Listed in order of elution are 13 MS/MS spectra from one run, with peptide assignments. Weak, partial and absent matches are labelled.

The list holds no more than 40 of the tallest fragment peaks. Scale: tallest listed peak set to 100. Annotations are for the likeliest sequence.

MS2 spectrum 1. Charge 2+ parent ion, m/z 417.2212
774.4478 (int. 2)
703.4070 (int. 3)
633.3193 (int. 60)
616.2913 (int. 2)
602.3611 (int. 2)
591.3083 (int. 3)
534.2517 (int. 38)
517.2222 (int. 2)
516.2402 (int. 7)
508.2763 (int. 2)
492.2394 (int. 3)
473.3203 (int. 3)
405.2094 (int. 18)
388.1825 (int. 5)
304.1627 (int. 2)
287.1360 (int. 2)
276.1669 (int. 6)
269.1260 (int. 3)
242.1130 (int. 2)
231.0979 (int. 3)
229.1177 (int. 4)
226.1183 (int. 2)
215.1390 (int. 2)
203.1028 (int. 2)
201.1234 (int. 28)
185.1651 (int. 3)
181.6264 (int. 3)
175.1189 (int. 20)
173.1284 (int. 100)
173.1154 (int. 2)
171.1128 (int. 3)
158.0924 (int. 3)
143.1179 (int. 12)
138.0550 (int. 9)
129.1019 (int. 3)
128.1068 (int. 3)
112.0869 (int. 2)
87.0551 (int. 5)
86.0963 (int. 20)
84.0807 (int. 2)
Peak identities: Imm-L/I at 86.0963 | Imm-R-NH3 at 112.0869 | y1-NH3 at 158.0924 | a2 at 173.1284 | y1 at 175.1189 | b2 at 201.1234 | internal-ET-CO at 203.1028 | internal-VE at 229.1177 | internal-ET at 231.0979 | y2-NH3 at 287.1360 | y2 at 304.1627 | y3-NH3 at 388.1825 | y3 at 405.2094 | y4-H2O at 516.2402 | y4-NH3 at 517.2222 | y4 at 534.2517 | y5-NH3 at 616.2913 | y5 at 633.3193
First choice: SLVETER
Certainty: 0.95
Calculated monoisotopic mass: 832.4290 Da; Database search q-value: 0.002; Precursor neutral mass: 832.428 Da
Looks chimeric with: AVAM(ox)SATEGLKR, charge 3, m/z 417.22; its peaks: b2 at 171.1128 | y4 at 473.3203 | y5 at 602.3611 | y6 at 703.4070 | y7 at 774.4478

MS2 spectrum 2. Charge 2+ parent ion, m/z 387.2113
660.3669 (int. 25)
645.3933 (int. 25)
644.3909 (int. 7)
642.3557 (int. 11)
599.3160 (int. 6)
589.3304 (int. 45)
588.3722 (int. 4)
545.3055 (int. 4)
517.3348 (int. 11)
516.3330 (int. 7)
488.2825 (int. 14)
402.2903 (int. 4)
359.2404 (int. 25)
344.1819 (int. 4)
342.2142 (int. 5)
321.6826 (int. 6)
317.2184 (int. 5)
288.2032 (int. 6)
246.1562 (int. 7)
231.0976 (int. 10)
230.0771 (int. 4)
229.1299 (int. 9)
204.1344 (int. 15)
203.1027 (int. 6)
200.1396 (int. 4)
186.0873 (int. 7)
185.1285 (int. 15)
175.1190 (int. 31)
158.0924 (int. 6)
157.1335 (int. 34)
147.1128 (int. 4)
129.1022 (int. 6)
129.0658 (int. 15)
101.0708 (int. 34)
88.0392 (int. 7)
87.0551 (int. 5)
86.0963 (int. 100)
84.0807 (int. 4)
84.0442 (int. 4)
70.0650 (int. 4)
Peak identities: -
First choice: not identified
Precursor neutral mass: 772.408 Da

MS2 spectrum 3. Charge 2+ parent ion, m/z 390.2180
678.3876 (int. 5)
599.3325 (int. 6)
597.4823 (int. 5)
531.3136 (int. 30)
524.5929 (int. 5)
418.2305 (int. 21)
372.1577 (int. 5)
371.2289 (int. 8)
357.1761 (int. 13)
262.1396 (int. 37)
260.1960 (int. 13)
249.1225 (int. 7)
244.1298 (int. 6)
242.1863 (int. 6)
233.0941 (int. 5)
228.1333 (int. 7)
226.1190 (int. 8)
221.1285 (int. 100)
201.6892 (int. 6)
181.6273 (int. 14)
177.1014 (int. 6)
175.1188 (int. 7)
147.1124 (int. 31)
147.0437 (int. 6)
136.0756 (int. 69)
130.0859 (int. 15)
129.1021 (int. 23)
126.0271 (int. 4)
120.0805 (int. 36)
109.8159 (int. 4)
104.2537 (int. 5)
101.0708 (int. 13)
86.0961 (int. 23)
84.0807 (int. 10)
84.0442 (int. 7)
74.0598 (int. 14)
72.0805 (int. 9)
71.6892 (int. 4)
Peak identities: Imm-V at 72.0805 | a1 at 74.0598 | Imm-K-NH3 at 84.0807 | Imm-L/I at 86.0961 | Imm-F at 120.0805 | y1-H2O at 129.1021 | y1-NH3 at 130.0859 | y1 at 147.1124 | a2 at 221.1285 | y2-H2O at 244.1298 | b2 at 249.1225 | y2 at 262.1396 | y4 at 418.2305 | y5 at 531.3136 | y6 at 678.3876
First choice: TFLGVDK
Certainty: 0.85
Calculated monoisotopic mass: 778.4225 Da; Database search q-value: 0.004; Precursor neutral mass: 778.421 Da

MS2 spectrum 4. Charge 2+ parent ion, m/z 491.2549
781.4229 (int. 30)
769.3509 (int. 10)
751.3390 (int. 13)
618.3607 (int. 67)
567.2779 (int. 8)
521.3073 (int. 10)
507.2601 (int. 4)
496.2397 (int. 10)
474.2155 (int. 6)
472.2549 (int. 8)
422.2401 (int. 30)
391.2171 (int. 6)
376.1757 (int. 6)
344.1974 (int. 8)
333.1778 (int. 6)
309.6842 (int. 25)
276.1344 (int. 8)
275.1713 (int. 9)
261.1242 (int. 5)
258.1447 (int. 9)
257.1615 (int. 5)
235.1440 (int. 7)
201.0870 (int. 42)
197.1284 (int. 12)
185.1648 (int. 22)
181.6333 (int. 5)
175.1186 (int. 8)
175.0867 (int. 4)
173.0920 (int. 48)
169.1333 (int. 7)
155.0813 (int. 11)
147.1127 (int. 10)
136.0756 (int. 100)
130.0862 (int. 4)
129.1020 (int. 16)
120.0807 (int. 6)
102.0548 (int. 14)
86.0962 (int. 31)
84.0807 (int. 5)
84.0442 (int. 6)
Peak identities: Imm-E-H2O at 84.0442 | Imm-K-NH3 at 84.0807 | Imm-E at 102.0548 | Imm-F at 120.0807 | y1-H2O at 129.1020 | y1-NH3 at 130.0862 | Imm-Y at 136.0756 | y1 at 147.1127 | internal-PV-CO at 169.1333 | a2 at 173.0920 | internal-PV at 197.1284 | b2 at 201.0870 | y2-H2O at 257.1615 | y2-NH3 at 258.1447 | internal-YP at 261.1242 | y2 at 275.1713 | internal-FQ at 276.1344 | y5++ at 309.6842 | internal-PVF at 344.1974 | y6++ at 391.2171 | y3 at 422.2401 | internal-PVFQ at 472.2549 | internal-YPVF at 507.2601 | y4 at 521.3073 | y5 at 618.3607 | y6 at 781.4229
First choice: AEYPVFQK
Certainty: 0.95
Calculated monoisotopic mass: 980.4967 Da; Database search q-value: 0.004; Precursor neutral mass: 980.495 Da

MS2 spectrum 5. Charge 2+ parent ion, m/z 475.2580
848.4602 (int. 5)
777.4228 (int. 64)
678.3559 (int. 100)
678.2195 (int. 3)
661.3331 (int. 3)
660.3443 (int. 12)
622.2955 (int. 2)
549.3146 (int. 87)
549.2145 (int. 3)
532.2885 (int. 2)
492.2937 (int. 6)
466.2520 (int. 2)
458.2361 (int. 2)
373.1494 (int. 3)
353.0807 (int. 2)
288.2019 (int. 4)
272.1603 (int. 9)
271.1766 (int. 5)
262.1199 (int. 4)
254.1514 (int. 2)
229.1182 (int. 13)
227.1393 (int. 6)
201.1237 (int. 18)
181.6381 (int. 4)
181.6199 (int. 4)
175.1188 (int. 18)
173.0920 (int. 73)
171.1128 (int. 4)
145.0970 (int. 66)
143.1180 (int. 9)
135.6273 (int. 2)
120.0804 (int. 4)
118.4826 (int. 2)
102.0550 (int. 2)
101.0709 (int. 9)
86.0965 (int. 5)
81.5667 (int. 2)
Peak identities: Imm-L/I at 86.0965 | Imm-E at 102.0550 | Imm-F at 120.0804 | internal-VA-CO at 143.1180 | internal-VA at 171.1128 | y1 at 175.1188 | b2 at 201.1237 | b3-H2O at 254.1514 | internal-NF at 262.1199 | b3 at 272.1603 | p-H2O++ at 466.2520 | y4-NH3 at 532.2885 | y4 at 549.3146 | y5-H2O at 660.3443 | y5-NH3 at 661.3331 | y5 at 678.3559 | y7 at 848.4602
First choice: TVAEINFR
Certainty: 0.85
Calculated monoisotopic mass: 948.5029 Da; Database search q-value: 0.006; Precursor neutral mass: 948.501 Da

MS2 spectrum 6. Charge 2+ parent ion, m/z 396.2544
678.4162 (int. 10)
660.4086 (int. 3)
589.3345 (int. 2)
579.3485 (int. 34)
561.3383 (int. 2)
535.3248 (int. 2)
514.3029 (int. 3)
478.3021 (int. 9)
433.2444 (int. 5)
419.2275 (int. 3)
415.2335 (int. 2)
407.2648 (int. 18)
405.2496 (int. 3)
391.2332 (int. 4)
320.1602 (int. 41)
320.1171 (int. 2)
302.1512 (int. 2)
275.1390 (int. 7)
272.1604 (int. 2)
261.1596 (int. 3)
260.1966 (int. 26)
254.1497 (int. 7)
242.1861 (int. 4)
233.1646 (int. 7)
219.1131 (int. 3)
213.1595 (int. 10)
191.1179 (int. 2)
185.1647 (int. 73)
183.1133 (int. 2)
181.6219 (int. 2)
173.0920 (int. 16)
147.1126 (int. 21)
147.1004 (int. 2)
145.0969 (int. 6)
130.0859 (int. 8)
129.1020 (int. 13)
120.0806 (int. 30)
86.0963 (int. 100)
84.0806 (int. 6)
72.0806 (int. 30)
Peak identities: Imm-V at 72.0806 | Imm-K-NH3 at 84.0806 | Imm-L/I at 86.0963 | Imm-F at 120.0806 | y1-H2O at 129.1020 | y1-NH3 at 130.0859 | internal-TA-CO at 145.0969 | y1 at 147.1126 | internal-TA at 173.0920 | a2 at 185.1647 | internal-AF-CO at 191.1179 | b2 at 213.1595 | internal-AF at 219.1131 | internal-FL-CO at 233.1646 | y2-H2O at 242.1861 | internal-VTA-H2O at 254.1497 | y2 at 260.1966 | internal-FL at 261.1596 | internal-VTA at 272.1604 | internal-TAF-H2O at 302.1512 | internal-TAF at 320.1602 | y3 at 407.2648 | internal-VTAF at 419.2275 | internal-TAFL at 433.2444 | y4 at 478.3021 | b5-H2O at 514.3029 | y5-H2O at 561.3383 | y5 at 579.3485 | y6-H2O at 660.4086 | y6 at 678.4162
First choice: LVTAFLK
Certainty: 0.95
Calculated monoisotopic mass: 790.4953 Da; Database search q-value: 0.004; Precursor neutral mass: 790.494 Da

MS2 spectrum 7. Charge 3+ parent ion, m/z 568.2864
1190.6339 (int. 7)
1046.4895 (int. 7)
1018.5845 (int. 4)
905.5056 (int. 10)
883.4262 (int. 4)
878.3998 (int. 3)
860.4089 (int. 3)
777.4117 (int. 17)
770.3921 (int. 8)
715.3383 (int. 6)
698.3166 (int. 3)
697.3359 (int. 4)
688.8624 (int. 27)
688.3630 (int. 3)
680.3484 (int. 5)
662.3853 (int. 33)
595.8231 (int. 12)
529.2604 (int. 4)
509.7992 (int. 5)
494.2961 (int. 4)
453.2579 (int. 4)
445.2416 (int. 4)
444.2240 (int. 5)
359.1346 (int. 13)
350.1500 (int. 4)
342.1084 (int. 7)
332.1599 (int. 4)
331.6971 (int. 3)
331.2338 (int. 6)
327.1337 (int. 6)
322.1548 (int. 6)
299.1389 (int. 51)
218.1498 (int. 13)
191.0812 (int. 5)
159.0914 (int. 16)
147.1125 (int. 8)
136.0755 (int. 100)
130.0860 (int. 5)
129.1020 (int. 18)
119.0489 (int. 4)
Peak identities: -
First choice: unidentified
Precursor neutral mass: 1701.837 Da

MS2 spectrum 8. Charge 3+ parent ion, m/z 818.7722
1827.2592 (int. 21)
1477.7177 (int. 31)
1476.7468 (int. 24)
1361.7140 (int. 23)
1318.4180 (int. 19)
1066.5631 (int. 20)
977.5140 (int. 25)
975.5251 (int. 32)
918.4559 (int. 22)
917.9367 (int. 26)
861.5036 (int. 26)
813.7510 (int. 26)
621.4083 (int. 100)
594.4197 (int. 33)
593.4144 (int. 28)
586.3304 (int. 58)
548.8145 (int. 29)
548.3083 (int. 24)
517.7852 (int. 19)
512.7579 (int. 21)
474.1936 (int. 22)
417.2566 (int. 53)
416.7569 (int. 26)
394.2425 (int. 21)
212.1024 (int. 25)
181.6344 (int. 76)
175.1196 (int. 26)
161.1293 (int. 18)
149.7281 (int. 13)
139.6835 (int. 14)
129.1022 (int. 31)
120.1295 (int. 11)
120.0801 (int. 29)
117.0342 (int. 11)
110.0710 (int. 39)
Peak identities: -
First choice: no reliable match
Precursor neutral mass: 2453.295 Da

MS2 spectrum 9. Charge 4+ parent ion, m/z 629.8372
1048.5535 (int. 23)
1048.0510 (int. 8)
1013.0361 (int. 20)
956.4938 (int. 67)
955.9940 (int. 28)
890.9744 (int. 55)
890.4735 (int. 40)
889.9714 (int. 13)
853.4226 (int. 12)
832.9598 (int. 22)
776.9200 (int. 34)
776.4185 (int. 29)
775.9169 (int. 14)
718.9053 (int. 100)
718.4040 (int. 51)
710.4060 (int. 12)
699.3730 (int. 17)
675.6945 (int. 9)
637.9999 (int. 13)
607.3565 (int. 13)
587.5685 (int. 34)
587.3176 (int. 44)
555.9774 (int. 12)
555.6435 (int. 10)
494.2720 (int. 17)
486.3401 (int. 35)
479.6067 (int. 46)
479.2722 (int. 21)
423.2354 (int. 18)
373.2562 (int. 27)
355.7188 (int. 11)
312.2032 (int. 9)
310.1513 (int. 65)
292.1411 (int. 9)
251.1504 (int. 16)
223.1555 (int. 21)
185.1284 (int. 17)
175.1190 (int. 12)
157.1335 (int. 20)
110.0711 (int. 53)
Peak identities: -
First choice: no peptide assigned
Precursor neutral mass: 2515.320 Da

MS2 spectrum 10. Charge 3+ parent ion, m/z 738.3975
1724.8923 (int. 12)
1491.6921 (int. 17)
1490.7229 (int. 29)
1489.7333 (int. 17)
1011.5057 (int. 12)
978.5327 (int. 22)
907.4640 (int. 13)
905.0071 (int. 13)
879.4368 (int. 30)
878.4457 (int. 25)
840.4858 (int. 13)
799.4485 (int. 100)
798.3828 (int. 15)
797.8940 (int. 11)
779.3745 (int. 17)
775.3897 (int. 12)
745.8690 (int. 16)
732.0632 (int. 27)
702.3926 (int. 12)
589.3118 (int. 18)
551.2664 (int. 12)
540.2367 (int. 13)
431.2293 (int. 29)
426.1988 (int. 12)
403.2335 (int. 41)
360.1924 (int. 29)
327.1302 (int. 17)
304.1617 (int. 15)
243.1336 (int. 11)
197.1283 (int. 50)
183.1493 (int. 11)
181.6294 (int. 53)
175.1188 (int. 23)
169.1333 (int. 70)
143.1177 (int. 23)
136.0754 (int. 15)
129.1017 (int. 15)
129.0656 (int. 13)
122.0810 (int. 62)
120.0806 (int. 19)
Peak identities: -
First choice: none found
Precursor neutral mass: 2212.171 Da

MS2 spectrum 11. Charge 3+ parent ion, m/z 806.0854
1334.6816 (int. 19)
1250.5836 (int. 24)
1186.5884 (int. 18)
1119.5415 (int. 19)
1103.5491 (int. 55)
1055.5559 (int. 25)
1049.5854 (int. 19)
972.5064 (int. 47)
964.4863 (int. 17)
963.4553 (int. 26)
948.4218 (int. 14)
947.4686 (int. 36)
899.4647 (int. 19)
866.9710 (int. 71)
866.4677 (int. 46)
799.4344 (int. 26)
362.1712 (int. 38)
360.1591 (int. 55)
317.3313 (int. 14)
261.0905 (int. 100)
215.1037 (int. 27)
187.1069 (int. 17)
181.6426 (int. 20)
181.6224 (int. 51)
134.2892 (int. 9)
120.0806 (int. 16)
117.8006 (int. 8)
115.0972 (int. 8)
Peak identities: Imm-F at 120.0806 | b2 at 261.0905 | b3 at 360.1591 | y7 at 799.4344 | y15++ at 866.4677 | y15++ isotope at 866.9710 | b17-NH3++ at 963.4553 | y17++ at 972.5064 | y9 at 1049.5854
First choice: MEVIPDPTTVHFHLPNNLSVR
Certainty: 0.90
Calculated monoisotopic mass: 2415.2369 Da; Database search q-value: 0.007; Precursor neutral mass: 2415.234 Da

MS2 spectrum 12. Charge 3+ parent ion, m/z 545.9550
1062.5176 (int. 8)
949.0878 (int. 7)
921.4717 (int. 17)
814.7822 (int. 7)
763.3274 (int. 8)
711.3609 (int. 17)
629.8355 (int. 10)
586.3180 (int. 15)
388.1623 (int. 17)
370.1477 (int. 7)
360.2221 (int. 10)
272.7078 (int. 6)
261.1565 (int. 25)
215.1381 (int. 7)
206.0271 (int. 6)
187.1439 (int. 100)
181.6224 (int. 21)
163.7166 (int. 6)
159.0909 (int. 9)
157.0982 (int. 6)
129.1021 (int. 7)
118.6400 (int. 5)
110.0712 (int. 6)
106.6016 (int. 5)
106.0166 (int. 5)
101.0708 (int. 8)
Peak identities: Imm-H at 110.0712 | y1-H2O at 129.1021 | Imm-W at 159.0909 | a2 at 187.1439 | b2 at 215.1381 | y2 at 261.1565 | y3 at 360.2221 | internal-YSH-H2O at 370.1477 | internal-YSH at 388.1623 | y9++ at 586.3180 | y10++ at 629.8355 | y11++ at 711.3609 | y7 at 921.4717
First choice: TIYSHLFDWIVNK
Certainty: 0.95
Calculated monoisotopic mass: 1634.8457 Da; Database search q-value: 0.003; Precursor neutral mass: 1634.843 Da

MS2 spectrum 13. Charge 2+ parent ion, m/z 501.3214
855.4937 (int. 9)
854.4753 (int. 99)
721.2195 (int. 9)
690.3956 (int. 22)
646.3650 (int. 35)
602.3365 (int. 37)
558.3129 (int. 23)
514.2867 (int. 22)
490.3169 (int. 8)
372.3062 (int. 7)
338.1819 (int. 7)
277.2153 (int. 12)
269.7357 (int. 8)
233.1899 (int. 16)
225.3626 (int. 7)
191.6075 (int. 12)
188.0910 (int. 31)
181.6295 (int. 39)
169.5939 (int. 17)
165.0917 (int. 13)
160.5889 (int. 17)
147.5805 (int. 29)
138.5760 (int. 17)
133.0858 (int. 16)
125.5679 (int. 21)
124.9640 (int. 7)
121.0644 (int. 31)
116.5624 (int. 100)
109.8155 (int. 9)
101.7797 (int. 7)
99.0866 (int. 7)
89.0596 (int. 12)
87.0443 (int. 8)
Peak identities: -
First choice: no reliable match
Precursor neutral mass: 1000.628 Da

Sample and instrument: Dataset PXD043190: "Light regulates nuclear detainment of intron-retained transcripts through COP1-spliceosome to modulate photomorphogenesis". Species sampled: Arabidopsis thaliana. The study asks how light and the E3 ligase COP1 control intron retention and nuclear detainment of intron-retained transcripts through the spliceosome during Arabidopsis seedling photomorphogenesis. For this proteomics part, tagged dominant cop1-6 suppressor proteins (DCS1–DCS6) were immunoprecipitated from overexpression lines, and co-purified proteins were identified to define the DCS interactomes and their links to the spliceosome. Sample conditions: genotype: DCS3 overexpression (HA tag); treatment: immunoprecipitation bait DCS3 (HA tag). Proteolytic enzyme: trypsin. Data were collected with HCD fragmentation on Orbitrap Fusion.